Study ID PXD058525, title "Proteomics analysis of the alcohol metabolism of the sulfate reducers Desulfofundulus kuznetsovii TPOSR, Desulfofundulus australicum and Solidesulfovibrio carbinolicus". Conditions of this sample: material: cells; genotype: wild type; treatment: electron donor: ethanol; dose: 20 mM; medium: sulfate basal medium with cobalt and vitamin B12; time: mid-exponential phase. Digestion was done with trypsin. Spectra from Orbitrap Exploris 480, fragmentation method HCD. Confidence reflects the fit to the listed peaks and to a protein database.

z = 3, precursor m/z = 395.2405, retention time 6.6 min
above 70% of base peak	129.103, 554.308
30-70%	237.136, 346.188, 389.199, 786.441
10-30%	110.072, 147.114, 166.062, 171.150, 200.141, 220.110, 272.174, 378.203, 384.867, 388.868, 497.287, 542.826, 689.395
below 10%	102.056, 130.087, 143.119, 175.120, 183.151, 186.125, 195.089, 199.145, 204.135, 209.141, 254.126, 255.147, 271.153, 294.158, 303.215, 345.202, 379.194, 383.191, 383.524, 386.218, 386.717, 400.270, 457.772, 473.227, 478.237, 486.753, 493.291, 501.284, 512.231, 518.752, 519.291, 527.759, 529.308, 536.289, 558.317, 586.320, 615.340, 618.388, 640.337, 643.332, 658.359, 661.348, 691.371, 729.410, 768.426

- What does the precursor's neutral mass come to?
  1182.700 Da, calculated as (m/z − 1.00728) × 3.

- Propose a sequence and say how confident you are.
  - VVAKPGDELKK, very strong, 99%

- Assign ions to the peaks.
  102.056 [E immonium], 129.103 [y1-H2O], 130.087 [y1-NH3], 147.114 [y1], 171.150 [a2], 199.145 [b2], 457.772 [y8++], 493.291 [y9++], 542.826 [y10++], 615.340 [y5-NH3], 768.426 [y7-H2O], 786.441 [y7]

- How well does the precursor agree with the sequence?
  The m/z should be 395.2397 in theory, so the error is +2.1 ppm.

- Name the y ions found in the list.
  y1, y7, y8, y9 and y10.

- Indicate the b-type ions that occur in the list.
  b2.